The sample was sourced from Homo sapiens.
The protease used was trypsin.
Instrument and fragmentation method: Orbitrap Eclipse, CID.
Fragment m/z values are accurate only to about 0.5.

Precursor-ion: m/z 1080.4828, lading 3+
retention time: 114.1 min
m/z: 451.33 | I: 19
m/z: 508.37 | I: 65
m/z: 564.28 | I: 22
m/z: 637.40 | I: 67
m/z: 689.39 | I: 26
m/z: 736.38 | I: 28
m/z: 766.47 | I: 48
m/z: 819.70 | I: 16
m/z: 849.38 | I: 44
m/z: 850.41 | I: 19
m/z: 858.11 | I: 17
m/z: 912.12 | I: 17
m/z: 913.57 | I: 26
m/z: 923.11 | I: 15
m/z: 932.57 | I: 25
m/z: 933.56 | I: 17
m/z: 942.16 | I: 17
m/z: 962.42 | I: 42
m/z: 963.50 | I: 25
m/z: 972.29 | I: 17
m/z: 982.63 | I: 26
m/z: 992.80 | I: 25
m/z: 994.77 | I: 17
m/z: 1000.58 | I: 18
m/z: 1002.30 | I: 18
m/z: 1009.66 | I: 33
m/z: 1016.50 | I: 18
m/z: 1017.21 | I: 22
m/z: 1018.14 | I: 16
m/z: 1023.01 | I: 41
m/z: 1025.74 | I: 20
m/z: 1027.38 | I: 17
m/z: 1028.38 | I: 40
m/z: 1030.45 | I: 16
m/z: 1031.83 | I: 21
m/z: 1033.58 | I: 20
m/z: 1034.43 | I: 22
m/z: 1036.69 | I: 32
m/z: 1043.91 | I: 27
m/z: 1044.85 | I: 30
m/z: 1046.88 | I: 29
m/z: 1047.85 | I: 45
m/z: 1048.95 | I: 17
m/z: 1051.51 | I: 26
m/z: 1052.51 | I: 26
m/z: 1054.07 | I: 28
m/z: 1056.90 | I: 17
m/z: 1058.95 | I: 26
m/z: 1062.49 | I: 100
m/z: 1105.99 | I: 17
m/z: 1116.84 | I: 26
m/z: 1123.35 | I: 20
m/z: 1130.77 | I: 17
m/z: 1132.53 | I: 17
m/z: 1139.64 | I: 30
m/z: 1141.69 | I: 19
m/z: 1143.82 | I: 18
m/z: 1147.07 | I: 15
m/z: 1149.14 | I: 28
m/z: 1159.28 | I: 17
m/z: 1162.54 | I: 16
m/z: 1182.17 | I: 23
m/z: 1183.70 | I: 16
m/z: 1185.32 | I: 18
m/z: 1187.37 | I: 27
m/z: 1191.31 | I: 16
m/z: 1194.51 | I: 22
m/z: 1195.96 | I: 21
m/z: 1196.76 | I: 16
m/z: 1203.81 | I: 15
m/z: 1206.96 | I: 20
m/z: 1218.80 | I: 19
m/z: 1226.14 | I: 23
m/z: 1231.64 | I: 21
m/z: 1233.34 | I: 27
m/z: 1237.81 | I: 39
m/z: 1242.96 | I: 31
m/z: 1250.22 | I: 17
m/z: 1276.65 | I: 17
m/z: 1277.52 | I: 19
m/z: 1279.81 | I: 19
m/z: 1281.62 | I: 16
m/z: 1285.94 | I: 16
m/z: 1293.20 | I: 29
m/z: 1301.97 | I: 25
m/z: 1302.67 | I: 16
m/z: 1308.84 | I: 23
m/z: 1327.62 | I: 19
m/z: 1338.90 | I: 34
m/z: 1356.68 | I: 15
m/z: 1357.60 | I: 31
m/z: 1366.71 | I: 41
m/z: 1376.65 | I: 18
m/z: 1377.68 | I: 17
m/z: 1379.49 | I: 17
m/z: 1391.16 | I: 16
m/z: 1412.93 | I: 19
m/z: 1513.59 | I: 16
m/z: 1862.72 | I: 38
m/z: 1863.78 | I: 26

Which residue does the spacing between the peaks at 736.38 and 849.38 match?
The difference is 113.00, which corresponds to leucine or isoleucine (L/I), residue mass 113.08.

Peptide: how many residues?
Length: 25 residues.

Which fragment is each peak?
y1 451.33 | y2 508.37 | y3 637.40 | y4 766.47 | y5 913.57 | y6 1028.38 | y9 1377.68 | y13++ 932.57 | y17++ 1139.64 | y21++ 1338.90 | y24+++ 1023.01 | b4 564.28 | b6 736.38 | b7 849.38 | b8 962.42 | b11 1277.52 | b12 1376.65 | b16 1862.72 | b21++ 1237.81 | b22++ 1301.97 | b23++ 1366.71 | b16-H2O++ 923.11 | b18-H2O++ 1054.07 | b22-H2O++ 1293.20 | b23-H2O++ 1357.60 | b7 iso1 850.41 | b8 iso1 963.50

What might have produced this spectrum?
(ac)-MDQFGDILEGEVDHSFFDSDFEEGK(tmtpro)
P(correct): 99%
Could also be: none found

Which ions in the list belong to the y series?
y1, y2, y3, y4, y5, y6, y9, y13, y17, y21 and y24.